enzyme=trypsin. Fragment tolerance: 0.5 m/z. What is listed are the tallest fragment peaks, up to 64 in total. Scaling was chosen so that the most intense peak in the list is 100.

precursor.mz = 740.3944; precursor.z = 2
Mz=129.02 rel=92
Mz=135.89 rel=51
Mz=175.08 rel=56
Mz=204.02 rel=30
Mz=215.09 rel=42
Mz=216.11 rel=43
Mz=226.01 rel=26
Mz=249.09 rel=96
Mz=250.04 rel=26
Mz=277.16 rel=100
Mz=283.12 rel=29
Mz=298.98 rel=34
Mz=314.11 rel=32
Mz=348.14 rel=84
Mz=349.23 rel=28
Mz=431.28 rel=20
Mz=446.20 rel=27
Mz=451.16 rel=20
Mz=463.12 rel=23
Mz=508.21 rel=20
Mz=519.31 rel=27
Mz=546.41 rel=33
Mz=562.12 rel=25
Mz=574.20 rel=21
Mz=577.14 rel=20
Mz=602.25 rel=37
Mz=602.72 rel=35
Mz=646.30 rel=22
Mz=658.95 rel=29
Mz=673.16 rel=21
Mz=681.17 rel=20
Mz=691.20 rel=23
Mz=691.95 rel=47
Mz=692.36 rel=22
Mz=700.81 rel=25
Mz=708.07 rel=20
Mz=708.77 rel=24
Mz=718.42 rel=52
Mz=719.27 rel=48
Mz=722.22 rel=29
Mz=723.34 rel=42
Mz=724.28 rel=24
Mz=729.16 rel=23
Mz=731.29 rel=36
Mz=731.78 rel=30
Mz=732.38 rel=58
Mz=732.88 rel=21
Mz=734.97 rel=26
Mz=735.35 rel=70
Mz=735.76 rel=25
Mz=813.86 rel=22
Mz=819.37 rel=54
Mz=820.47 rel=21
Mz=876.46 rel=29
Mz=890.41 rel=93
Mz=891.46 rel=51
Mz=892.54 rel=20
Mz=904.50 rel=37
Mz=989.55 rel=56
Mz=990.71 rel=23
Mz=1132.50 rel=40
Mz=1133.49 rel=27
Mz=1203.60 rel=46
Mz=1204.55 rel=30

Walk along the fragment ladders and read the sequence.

The precursor ion (m/z 740.3944, charge 2+) has a neutral mass of 1478.774 Da.

y series, C-terminal residue first, counted from water plus a proton (19.018):
y1 175.08: +156.06 = R
y3 431.28: +256.20 = a gap consistent with K/Q + K/Q
y4 546.41: +115.13 = D
y6 718.42: +172.01 = a gap (could be A + T, or D + G, in either order)
y7 819.37: +100.95 = T
y8 890.41: +71.04 = A
y9 989.55: +99.14 = V
y? 1132.50: +142.95 = a gap that this step does not resolve
y? 1203.60: +71.10 = A
From the final y ion to the whole peptide (MH+): 276.18 = a gap (could be E + F, or E + M(+15.99), or L/I + Y, in either order)

Take a proton (1.007) as the start and read the b series from the N-terminus:
b2 277.16: +276.15 = a gap (could be E + F, or E + M(+15.99), or L/I + Y, in either order)
b3 348.14: +70.98 = A

These singly charged ions give only part of the sequence: <276.15>A<142.95>VAT<172.01>D<256.20>R.

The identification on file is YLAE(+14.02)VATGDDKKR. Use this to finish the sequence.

276.15 = YL (calculated 276.147)
142.95 = E(+14.02) (calculated 143.058)
172.01 = GD (calculated 172.048)
256.20 = KK (calculated 256.190)
Its calculated mass is 1478.773 Da, and the precursor gives 1478.774.

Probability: 90%
Peaks accounted for: 175.08 (y1) | 431.28 (y3) | 546.41 (y4) | 718.42 (y6) | 819.37 (y7) | 890.41 (y8) | 446.20 (y8 2+) | 989.55 (y9) | 1132.50 (y10) | 1203.60 (y11) | 602.25 (y11 2+) | 658.95 (y12 2+) | 277.16 (b2) | 348.14 (b3) | 249.09 (a2) | 463.12 (a4) | 731.29 (p-H2O 2+) | 820.47 (y7 isotope) | 891.46 (y8 isotope) | 990.71 (y9 isotope) | 1133.49 (y10 isotope) | 1204.55 (y11 isotope)